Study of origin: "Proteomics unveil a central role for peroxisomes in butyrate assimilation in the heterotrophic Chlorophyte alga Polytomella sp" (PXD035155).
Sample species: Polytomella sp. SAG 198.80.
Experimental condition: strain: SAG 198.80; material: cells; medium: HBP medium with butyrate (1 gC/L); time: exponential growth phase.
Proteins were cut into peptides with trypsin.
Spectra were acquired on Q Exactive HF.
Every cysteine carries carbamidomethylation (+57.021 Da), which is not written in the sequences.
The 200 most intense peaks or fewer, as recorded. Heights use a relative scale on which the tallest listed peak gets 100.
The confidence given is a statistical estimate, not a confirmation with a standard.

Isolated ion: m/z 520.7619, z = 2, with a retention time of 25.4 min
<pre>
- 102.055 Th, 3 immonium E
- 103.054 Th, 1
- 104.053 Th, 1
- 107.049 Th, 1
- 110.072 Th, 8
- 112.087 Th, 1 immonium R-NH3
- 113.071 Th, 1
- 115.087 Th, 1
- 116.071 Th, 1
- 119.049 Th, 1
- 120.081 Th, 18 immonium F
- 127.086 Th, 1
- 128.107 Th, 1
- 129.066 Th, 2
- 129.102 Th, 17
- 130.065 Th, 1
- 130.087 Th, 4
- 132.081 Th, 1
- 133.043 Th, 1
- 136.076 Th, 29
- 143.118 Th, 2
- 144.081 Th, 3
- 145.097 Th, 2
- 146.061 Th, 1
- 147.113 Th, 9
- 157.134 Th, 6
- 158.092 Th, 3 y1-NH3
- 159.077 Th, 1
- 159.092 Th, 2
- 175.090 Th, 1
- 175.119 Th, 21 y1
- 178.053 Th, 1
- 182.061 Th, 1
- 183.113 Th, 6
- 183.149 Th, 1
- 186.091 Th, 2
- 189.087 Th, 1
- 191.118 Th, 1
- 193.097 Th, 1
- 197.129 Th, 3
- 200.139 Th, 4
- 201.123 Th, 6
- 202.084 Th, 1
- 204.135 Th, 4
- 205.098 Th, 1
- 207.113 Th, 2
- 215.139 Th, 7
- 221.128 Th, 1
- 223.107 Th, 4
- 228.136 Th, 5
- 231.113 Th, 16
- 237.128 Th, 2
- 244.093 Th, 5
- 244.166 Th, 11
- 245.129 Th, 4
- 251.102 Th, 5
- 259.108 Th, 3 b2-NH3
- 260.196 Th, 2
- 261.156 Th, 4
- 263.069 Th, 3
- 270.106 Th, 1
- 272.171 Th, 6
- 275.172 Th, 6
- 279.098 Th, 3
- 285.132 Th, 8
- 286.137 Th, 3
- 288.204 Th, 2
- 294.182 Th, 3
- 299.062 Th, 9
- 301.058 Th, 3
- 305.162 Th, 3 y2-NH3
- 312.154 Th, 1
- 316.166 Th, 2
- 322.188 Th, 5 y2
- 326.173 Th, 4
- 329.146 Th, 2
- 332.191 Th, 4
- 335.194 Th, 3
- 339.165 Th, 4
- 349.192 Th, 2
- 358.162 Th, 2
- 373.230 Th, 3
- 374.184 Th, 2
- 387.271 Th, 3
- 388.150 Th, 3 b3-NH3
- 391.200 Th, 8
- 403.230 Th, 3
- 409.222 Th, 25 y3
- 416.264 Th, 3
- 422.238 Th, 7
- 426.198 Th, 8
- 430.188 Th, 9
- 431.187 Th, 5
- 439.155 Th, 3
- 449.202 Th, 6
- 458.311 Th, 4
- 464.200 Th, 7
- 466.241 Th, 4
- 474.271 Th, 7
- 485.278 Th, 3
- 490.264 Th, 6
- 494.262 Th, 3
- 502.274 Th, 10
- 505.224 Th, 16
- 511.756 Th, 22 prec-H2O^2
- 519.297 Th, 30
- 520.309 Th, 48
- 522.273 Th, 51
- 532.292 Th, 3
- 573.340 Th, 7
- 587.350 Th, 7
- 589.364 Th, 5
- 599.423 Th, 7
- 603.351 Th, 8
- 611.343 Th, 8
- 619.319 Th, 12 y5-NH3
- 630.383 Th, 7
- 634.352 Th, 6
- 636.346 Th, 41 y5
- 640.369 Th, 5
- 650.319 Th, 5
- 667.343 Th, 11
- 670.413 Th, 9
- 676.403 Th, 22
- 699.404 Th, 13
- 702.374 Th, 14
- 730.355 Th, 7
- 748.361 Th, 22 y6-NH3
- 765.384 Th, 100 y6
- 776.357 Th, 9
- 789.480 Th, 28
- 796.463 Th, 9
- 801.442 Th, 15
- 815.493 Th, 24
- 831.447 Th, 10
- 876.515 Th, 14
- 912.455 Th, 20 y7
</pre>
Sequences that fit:
1. QFENLSFR (prob. 99%)
Molecular formula: C47H69N13O14
Precursor error: +0.5 ppm
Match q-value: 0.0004
Protein match: Uncharacterized protein (PPAR00522_LOCUS11737, A0A7S0UZC3)
Observed mass: 1039.509 Da
Residues the ladder does not order: N4-L5